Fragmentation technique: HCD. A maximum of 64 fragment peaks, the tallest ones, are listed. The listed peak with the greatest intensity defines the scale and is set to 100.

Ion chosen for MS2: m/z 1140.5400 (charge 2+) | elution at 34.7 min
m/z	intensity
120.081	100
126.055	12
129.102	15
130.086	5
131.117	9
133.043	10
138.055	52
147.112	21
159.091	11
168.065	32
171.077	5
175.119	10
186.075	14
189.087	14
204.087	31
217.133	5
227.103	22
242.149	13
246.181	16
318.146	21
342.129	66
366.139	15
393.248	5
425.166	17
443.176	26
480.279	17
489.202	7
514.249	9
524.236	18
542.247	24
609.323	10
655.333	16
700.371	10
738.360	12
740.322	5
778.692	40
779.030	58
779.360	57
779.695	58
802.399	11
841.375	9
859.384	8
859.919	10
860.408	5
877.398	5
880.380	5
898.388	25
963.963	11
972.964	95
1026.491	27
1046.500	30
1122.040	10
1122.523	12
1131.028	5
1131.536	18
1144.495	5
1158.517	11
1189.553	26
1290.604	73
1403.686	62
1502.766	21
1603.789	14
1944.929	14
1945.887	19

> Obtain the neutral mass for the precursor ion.
With 1.00728 as the proton mass, (m/z − 1.00728) × 2 = 2279.065 Da.

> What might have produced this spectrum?
TSFPEDTVITYKC[Carbamidomethyl]EESFVK
Estimated confidence: almost certain, 99%
Alternatives: none

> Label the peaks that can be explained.
120.081: imm. F
129.102: y(1)-H2O
130.086: y(1)-NH3
133.043: imm. C(cam)
147.112: y(1)
171.077: b(2)-H2O
189.087: b(2)
227.103: internal PE
246.181: y(2)
318.146: b(3)-H2O
342.129: internal PED
393.248: y(3)
443.176: internal PEDT
480.279: y(4)
542.247: internal PEDTV
609.323: y(5)
655.333: internal PEDTVI
738.360: y(6)
802.399: y(13)^2
859.384: b(8)-H2O
859.919: y(14)^2
877.398: b(8)
880.380: y(7)-H2O
898.388: y(7)
963.963: y(16)-H2O^2
972.964: y(16)^2
1026.491: y(8)
1046.500: y(17)^2
1131.536: precursor-H2O^2
1189.553: y(9)
1290.604: y(10)
1403.686: y(11)
1502.766: y(12)
1603.789: y(13)
1944.929: y(16)